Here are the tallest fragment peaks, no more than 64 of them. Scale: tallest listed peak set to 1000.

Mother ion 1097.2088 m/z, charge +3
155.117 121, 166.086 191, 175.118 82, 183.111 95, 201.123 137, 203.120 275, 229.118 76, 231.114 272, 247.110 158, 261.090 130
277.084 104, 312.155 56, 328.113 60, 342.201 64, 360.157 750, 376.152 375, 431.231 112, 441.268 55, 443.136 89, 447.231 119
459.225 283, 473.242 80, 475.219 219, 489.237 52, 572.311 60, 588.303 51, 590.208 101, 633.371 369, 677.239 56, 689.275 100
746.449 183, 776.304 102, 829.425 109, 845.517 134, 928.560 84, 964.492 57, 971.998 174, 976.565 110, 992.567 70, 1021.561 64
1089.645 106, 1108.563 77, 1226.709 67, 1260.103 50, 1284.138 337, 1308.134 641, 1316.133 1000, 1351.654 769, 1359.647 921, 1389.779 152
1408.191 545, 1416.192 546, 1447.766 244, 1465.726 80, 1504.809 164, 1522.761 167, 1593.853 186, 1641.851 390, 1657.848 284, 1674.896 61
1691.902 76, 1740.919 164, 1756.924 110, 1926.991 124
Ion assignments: 175.118: y1 +R, 633.371: y5, 746.449: y6 +L, 845.517: y7 +V, 976.565: y8 +M, 1089.645: y9 +L, 1226.709: y10 +H, 1389.779: y11 +Y, 1504.809: y12 +D, 1641.851: y13 +H, 1740.919: y14 +V, 1926.991: y15 +W, 1308.134: y21²⁺, 1351.654: y22²⁺ +S, 1408.191: y23²⁺ +I, 247.110: b2 +VM(ox), 376.152: b3 +E, 475.219: b4 +V, 588.303: b5 +I, 183.111: b2-CH4SO, 312.155: b3-CH4SO, 328.113: int PDD, 342.201: int EVI, 443.136: int PDDD, 489.237: int M(ox)EVI, 590.208: int PDDDF, 689.275: int PDDDFV
Proposed peptides:
  VM(ox)EVISPDDDFVWVHDYHLMVLPTFLR - 80%
  VMEVISPDDDFVW(ox)VHDYHLMVLPTFLR - 10%
Protein's organism: Arabidopsis thaliana; Neutral mass: 3288.605 Da

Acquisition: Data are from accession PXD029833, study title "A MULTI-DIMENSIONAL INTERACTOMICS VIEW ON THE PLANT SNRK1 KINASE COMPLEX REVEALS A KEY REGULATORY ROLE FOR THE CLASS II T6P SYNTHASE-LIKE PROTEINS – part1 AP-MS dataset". The sample comes from Arabidopsis thaliana. Digested with trypsin.